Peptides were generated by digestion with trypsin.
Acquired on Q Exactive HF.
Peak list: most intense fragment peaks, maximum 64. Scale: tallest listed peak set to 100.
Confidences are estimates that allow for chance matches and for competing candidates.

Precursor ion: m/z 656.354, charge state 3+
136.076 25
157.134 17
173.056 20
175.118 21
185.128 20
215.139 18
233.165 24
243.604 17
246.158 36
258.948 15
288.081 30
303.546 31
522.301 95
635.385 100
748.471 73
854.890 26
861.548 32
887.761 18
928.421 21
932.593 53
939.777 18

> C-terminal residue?
R, arginine.

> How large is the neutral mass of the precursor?
1966.040 Da; that is (m/z − 1.00728) times 3.

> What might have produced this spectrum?
DGDFTLAESVAILLYLAR [0.99]

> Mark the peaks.
m/z 175.118: y1 +R
m/z 246.158: y2 +A
m/z 522.301: y4 +YL
m/z 635.385: y5 +L
m/z 748.471: y6 +L
m/z 861.548: y7 +I
m/z 932.593: y8 +A
m/z 173.056: b2 +DG
m/z 288.081: b3 +D
m/z 157.134: int(LA-CO)
m/z 185.128: int(LA)
m/z 215.139: int(TL)
m/z 136.076: imm Y

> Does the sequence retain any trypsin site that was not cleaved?
No missed cleavages.